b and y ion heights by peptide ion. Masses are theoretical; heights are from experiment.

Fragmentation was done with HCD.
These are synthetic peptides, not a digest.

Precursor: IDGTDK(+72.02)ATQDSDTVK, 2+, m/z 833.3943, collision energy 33
147.11	316	y(1)+
229.12	348	b(2)+
246.18	106	y(2)+
286.14	135	b(3)+
347.23	364	y(3)+
387.19	293	b(4)+
462.26	87	y(4)+
502.21	63	b(5)+
549.29	319	y(5)+
660.28	95	b(12)++
664.31	287	y(6)+
702.33	64	b(6)+
792.37	238	y(7)+
893.42	999	y(8)+
964.46	934	y(9)+
1164.57	339	y(10)+
1279.60	227	y(11)+
1437.67	98	y(13)+
1552.70	68	y(14)+

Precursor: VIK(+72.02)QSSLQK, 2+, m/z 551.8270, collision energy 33
147.11	132	y(1)+
213.16	120	b(2)+
275.17	92	y(2)+
388.26	45	y(3)+
413.28	119	b(3)+
445.75	190	y(7)++
475.29	102	y(4)+
502.29	115	y(8)++
541.33	8	b(4)+
562.32	345	y(5)+
628.37	8	b(5)+
690.38	379	y(6)+
715.40	7	b(6)+
890.49	999	y(7)+
1003.58	105	y(8)+

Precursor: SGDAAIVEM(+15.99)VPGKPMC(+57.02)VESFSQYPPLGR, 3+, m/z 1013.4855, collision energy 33
145.06	15	b(2)+
175.12	81	y(1)+
221.64	9	y(4)++
232.14	175	y(2)+
260.09	144	b(3)+
270.17	23	y(5)++
331.12	102	b(4)+
345.22	20	y(3)+
402.16	508	b(5)+
442.28	198	y(4)+
515.25	315	b(6)+
539.33	999	y(5)+
614.31	114	b(7)+
702.39	848	y(6)+
835.89	11	y(14)++
987.95	106	b(19)++
1061.49	29	b(20)++
1368.68	31	b(14)+

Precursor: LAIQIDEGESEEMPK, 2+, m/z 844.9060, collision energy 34
147.11	999	y(1)+
185.13	779	b(2)+
244.17	990	y(2)+
298.21	539	b(3)+
375.21	475	y(3)+
426.27	214	b(4)+
504.25	254	y(4)+
720.32	271	y(6)+
906.39	752	y(8)+
1035.43	383	y(9)+
1150.46	628	y(10)+
1263.54	677	y(11)+

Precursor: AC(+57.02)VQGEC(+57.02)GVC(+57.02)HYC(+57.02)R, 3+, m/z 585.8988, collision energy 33
168.08	34	y(2)++
175.12	339	y(1)+
232.08	999	b(2)+
318.14	34	y(4)++
331.14	148	b(3)+
335.15	280	y(2)+
398.15	86	y(5)++
447.69	22	y(6)++
476.20	153	y(7)++
498.21	382	y(3)+
556.22	369	y(8)++
620.74	72	y(9)++
635.27	398	y(4)+
649.25	591	y(10)++
713.28	191	y(11)++
762.81	229	y(12)++
791.29	15	b(13)++
795.30	788	y(5)+
894.37	133	y(6)+
951.39	451	y(7)+
1111.42	337	y(8)+
1240.47	96	y(9)+
1297.49	420	y(10)+
1425.55	17	y(11)+

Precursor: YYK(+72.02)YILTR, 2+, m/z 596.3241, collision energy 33
175.12	146	y(1)+
276.17	91	y(2)+
327.13	62	b(2)+
389.25	202	y(3)+
433.26	55	y(6)++
502.33	320	y(4)+
514.79	46	y(7)++
527.25	260	b(3)+
665.40	992	y(5)+
690.31	15	b(4)+
865.51	999	y(6)+
1028.58	253	y(7)+

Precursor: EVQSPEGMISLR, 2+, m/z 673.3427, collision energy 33
175.12	172	y(1)+
229.12	138	b(2)+
288.20	35	y(2)+
357.18	84	b(3)+
375.24	113	y(3)+
444.21	14	b(4)+
451.74	170	y(8)++
488.32	108	y(4)+
495.26	24	y(9)++
619.36	40	y(5)+
676.38	292	y(6)+
805.42	135	y(7)+
902.48	999	y(8)+
989.51	600	y(9)+
1117.57	162	y(10)+

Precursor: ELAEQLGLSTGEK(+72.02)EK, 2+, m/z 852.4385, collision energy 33
147.11	38	y(1)+
243.13	215	b(2)+
276.16	41	y(2)+
314.17	117	b(3)+
443.21	58	b(4)+
476.27	225	y(3)+
482.25	7	y(8)++
567.31	6	y(10)++
571.27	72	b(5)+
605.31	46	y(4)+
662.34	186	y(5)+
684.36	212	b(6)+
741.38	26	b(7)+
763.38	232	y(6)+
850.42	567	y(7)+
854.46	9	b(8)+
963.50	191	y(8)+
1020.52	999	y(9)+
1133.60	462	y(10)+
1261.66	118	y(11)+
1390.71	91	y(12)+
1461.74	88	y(13)+

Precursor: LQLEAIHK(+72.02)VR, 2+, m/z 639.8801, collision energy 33
175.12	176	y(1)+
242.15	643	b(2)+
274.19	68	y(2)+
355.23	81	b(3)+
362.73	17	y(5)++
398.25	70	y(6)++
462.77	43	y(7)++
474.30	166	y(3)+
484.28	29	b(4)+
519.31	190	y(8)++
555.31	26	b(5)+
583.34	49	y(9)++
611.36	408	y(4)+
724.45	274	y(5)+
795.48	457	y(6)+
924.53	594	y(7)+
1005.57	19	b(8)+
1037.61	999	y(8)+
1165.67	22	y(9)+

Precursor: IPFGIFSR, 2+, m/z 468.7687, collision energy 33
175.12	68	y(1)+
211.14	80	b(2)+
262.15	30	y(2)+
358.21	9	b(3)+
363.70	14	y(6)++
409.22	148	y(3)+
412.23	401	y(7)++
415.23	24	b(4)+
522.30	68	y(4)+
579.32	881	y(5)+
726.39	999	y(6)+
823.45	375	y(7)+

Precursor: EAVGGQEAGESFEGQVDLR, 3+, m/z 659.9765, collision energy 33
175.12	871	y(1)+
201.09	697	b(2)+
288.20	82	y(2)+
300.16	999	b(3)+
357.18	235	b(4)+
403.23	555	y(3)+
414.20	242	b(5)+
816.42	67	y(7)+
889.42	55	y(17)++
1050.52	220	y(9)+